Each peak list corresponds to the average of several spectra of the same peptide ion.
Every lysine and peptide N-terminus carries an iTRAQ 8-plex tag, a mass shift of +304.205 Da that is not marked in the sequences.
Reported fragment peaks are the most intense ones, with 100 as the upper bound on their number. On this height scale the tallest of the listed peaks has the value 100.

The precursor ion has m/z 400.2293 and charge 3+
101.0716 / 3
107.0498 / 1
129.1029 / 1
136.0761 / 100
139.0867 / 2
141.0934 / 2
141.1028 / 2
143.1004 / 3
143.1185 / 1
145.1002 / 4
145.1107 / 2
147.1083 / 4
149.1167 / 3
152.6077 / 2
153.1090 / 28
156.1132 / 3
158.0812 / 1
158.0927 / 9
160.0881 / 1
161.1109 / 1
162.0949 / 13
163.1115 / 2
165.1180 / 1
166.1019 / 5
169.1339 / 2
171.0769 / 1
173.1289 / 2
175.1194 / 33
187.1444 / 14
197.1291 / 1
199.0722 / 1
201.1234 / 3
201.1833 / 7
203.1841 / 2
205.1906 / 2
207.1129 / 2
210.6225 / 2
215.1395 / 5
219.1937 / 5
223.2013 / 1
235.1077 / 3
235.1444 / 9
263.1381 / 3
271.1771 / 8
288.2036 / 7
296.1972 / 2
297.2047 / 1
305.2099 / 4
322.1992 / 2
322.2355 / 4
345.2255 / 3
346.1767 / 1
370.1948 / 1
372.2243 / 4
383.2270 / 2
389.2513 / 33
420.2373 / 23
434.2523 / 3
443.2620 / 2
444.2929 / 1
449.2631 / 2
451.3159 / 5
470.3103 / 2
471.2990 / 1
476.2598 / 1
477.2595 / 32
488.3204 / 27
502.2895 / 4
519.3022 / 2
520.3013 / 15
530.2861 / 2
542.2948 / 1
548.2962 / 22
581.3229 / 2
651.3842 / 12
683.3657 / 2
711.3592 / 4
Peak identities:
* 136.0761 = immonium Y
* 175.1194 = y1+
* 389.2513 = y3+
* 477.2595 = b2+
* 488.3204 = y4+
* 420.2373 = b1+
* 548.2962 = b3+
* 520.3013 = a3+
* 187.1444 = TL-CO internal
* 651.3842 = y5+
* 235.1444 = YV-CO internal
* 158.0927 = y1-NH3+
* 271.1771 = y2-NH3+
* 288.2036 = y2+
* 215.1395 = TL internal
* 372.2243 = y3-NH3+
* 711.3592 = b4+
* 305.2099 = cleaved tag
* 263.1381 = YV internal
* 235.1077 = AY internal
* 201.1234 = VT internal
* 683.3657 = a4+
* 470.3103 = y4-H2O+
* 530.2861 = b3-H2O+
* 173.1289 = VT-CO internal
* 449.2631 = a2+
* 207.1129 = AY-CO internal
* 197.1291 = TL-H2O internal
Peptide: DGAYVTLR
Certainty: very strong, 99%
Alternative assignments: none
PTMs: only the fixed ones
Formula: C46[13C]7H87N14[15N]O16
Calculated mass: 1197.6660 Da
Matched intensity: 72%
Protein match: Large ribosomal subunit protein uL2 (rplB, P60422)
Position in protein: 168-175
Protein's organism: Escherichia coli
Order taken from the database: none

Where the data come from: The material is from Escherichia coli. The fragmentation method was HCD.